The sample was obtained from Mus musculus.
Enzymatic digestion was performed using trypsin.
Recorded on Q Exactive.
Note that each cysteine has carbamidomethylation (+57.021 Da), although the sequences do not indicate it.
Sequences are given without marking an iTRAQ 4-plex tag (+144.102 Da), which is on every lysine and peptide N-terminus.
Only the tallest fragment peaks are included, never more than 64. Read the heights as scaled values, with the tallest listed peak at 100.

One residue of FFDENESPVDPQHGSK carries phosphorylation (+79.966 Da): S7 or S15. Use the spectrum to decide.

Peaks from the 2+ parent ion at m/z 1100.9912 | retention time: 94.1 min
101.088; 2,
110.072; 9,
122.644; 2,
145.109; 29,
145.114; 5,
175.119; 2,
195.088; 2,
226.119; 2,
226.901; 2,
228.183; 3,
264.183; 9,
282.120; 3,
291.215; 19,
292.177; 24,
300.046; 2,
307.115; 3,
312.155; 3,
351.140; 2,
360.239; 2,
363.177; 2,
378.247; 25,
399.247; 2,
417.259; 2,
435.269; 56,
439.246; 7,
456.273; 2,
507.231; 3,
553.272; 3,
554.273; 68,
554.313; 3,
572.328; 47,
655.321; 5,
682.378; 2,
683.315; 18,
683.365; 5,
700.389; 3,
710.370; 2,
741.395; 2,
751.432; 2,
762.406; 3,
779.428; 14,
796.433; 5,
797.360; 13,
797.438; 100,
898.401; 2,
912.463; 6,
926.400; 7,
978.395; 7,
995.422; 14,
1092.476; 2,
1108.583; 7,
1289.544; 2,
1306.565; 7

The modification is on S7: FFDENES[Phospho]PVDPQHGSK. y3 at 435.269, y4 at 572.328 and y6 at 797.438 can be matched with the modification on S7, but not with it on S15.

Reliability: firm, 99%
Peak identities: 110.072 immonium H, 145.109 tag ion, 195.088 internal-HG, 226.119 internal-PQ, 264.183 a1, 282.120 internal-HGS, 291.215 y1, 292.177 b1, 312.155 internal-PVD, 360.239 y2-H2O, 363.177 internal-PQH, 378.247 y2, 417.259 y3-H2O, 435.269 y3, 439.246 b2, 507.231 internal-PQHGS, 554.273 b3, 554.313 y4-H2O, 572.328 y4, 655.321 a4, 682.378 y5-H2O, 683.315 b4, 683.365 y5-NH3, 700.389 y5, 779.428 y6-H2O, 797.360 b5, 797.438 y6, 898.401 a6, 912.463 y7, 926.400 b6, 995.422 b7-H3PO4, 1092.476 p-NH3^2+, 1108.583 y9, 1306.565 b10-H3PO4